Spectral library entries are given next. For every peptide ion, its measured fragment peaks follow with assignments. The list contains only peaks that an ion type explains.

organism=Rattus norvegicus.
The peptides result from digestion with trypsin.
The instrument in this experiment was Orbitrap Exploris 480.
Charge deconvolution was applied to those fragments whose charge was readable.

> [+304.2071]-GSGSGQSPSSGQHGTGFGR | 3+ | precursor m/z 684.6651
110.071 40 imm(H)
120.080 5 imm(F)
145.060 6 internal SG
157.097 10 internal SP-CO
158.092 4 y1-NH3
175.118 10 y1
185.091 9 internal SP
186.087 14 internal GQ
232.140 9 y2
254.112 6 internal SPS-H2O
272.123 3 internal SPS
305.213 3 whole tag
362.235 12 b1
379.211 3 y3
436.229 11 y4
449.267 8 b2
506.288 22 b3
537.277 14 y5
565.324 7 a4
575.309 29 b4-H2O
593.319 43 b4
594.297 71 y6
632.330 31 b5-H2O
650.341 52 b5
731.356 100 y7
750.402 10 a6
778.399 65 b6
837.435 15 a7
859.418 3 y8
865.430 42 b7
916.435 8 y9
1003.466 43 y10
1170.532 18 y12-NH3
1187.551 95 y12
1274.584 18 y13
Match confidence: 99%

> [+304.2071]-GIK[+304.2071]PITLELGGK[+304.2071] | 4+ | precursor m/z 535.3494
215.139 5 internal IT
305.214 18 whole tag
362.234 7 b1
451.319 34 y1
491.314 32 y2-NH3
508.340 10 y2
565.362 33 y3
666.453 4 b7++
879.624 11 a3
907.620 100 b3
1117.756 11 b5
1200.790 16 b6-H2O
1218.809 11 b6
Match confidence: 99%

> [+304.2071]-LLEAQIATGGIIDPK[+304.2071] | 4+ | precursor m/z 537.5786
200.102 10 internal AQ
305.213 14 whole tag
332.201 4 y3++
418.297 13 b1
451.318 43 y1
531.381 10 b2
548.370 100 y2
660.422 33 b3
731.458 5 b4
859.519 16 b5
Match confidence: 99%

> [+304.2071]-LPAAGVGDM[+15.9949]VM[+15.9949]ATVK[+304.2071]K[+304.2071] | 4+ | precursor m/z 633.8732
305.214 30 whole tag
418.298 100 b1
451.320 27 y1
542.372 18 y4++
568.884 17 y5-H2O++
586.387 42 b3
619.408 32 y6-CH4SO++
651.409 44 y6++
657.425 35 b4
714.447 76 b5
813.516 16 b6
982.688 30 y3
1154.773 58 y5
Match confidence: 99%